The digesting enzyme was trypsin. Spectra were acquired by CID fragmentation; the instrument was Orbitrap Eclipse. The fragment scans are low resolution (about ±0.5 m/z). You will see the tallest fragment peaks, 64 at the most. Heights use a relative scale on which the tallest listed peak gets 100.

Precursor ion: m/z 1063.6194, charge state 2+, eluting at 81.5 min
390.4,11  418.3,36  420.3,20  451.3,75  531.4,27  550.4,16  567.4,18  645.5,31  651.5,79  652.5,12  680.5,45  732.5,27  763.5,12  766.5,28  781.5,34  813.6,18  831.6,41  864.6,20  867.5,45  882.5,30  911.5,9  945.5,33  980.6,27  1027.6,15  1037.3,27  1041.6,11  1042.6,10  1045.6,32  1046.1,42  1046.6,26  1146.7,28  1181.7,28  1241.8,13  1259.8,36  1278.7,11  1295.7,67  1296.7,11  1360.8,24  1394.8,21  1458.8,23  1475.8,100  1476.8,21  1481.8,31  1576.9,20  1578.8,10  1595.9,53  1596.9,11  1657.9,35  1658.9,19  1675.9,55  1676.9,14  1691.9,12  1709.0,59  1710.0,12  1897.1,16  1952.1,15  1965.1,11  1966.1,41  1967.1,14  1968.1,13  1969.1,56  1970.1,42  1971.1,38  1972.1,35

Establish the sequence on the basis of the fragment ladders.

The precursor sits at m/z 1063.6194 with charge 2+, so the neutral mass is 2125.224 Da.

Take water plus a proton (19.018) as the start and read the y series from the C-terminus:
y1 451.3: +432.3 = K(+304.21)
y2 550.4: +99.1 = V
y3 651.5: +101.1 = T
y4 766.5: +115.0 = D
y5 867.5: +101.0 = T
y6 980.6: +113.1 = L/I
y8 1181.7: +201.1 = perhaps N + S (order unknown)
y9 1295.7: +114.0 = N
y10 1394.8: +99.1 = V
y11 1481.8: +87.0 = S
y12 1595.9: +114.1 = N
y13 1709.0: +113.1 = L/I
Remainder from the last y ion to MH+: 417.2 = L/I with the terminal +304.21

For the b series, read from the N-terminus and start from a proton (1.007):
b1 418.3: +417.3 = L/I with the terminal +304.21
b2 531.4: +113.1 = L/I
b3 645.5: +114.1 = N
b4 732.5: +87.0 = S
b5 831.6: +99.1 = V
b6 945.5: +113.9 = N
b8 1146.7: +201.2 = perhaps N + S (order unknown)
b9 1259.8: +113.1 = L/I
b10 1360.8: +101.0 = T
b11 1475.8: +115.0 = D
b12 1576.9: +101.1 = T
b13 1675.9: +99.0 = V
Last b -> MH+ - H2O (whole peptide): 432.3 = K(+304.21)

Partial sequence: [TMTpro]-LLNSVN{201.2}LTDTVK[TMTpro]. Read L as L or I.

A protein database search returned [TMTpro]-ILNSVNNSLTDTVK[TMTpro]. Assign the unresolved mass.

201.2 = NS (calculated 201.075)
Its calculated mass is 2125.224 Da, and the precursor gives 2125.224.

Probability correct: 99%
Identified fragments: y1 +K[TMTpro] (451.3); y2 +V (550.4); y3 +T (651.5); y4 +D (766.5); y5 +T (867.5); y6 +L (980.6); y8 +NS (1181.7); y9 +N (1295.7); y10 +V (1394.8); y11 +S (1481.8); y12 +N (1595.9); y13 +L (1709.0); b1 +[TMTpro]-I (418.3); b2 +L (531.4); b3 +N (645.5); b4 +S (732.5); b5 +V (831.6); b6 +N (945.5); b8 +NS (1146.7); b9 +L (1259.8); b10 +T (1360.8); b11 +D (1475.8); b12 +T (1576.9); b13 +V (1675.9); y9-NH3 (1278.7); y12-NH3 (1578.8); y13-NH3 (1691.9); b5-H2O (813.6); b7-H2O (1041.6); b9-H2O (1241.8); b11-NH3 (1458.8); b13-H2O (1657.9); a1 (390.4); y3 iso1 (652.5); y9 iso1 (1296.7); b11 iso1 (1476.8); y12 iso1 (1596.9); b13 iso1 (1676.9); y13 iso1 (1710.0)